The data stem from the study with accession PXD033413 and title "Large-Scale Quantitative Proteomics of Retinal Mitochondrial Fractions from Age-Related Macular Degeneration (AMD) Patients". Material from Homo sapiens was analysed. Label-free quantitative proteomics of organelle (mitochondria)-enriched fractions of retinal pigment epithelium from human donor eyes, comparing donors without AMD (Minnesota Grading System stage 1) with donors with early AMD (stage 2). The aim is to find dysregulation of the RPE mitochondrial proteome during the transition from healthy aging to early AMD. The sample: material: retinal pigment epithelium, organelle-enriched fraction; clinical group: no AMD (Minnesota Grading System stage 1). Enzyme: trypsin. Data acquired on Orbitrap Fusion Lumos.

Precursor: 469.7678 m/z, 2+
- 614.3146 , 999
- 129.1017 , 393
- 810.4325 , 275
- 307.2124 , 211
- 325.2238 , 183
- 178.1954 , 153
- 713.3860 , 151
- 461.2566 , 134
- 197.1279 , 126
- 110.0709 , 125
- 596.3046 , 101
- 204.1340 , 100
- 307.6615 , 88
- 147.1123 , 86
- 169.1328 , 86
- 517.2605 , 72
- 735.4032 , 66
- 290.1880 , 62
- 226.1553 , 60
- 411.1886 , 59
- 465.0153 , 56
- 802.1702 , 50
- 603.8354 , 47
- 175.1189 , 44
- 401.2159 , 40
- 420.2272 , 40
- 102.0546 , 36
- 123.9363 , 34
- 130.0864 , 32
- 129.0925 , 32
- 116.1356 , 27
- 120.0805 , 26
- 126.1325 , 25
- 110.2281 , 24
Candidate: KPVPPSEGK 99%
Chemical formula: C42H71N11O13
Intensity explained: 81%
Source protein: Bcl-2-like protein 13 (BCL2L13, Q9BXK5)
Observed mass: 937.521 Da
Residues whose order the peaks leave open: P5-E7
Assignments: 614.31 -> y6; 129.10 -> y1-H2O; 810.43 -> y8; 307.21 -> b3-H2O; 325.22 -> b3; 713.39 -> y7; 461.26 -> precursor-NH3++; 197.13 -> internal PV; 596.30 -> y6-H2O; 204.13 -> y2; 307.66 -> y6++; 147.11 -> y1; 169.13 -> internal PV-CO; 517.26 -> y5; 735.40 -> b7; 226.16 -> b2; 411.19 -> internal PPSE; 102.05 -> imm(E); 130.09 -> y1-NH3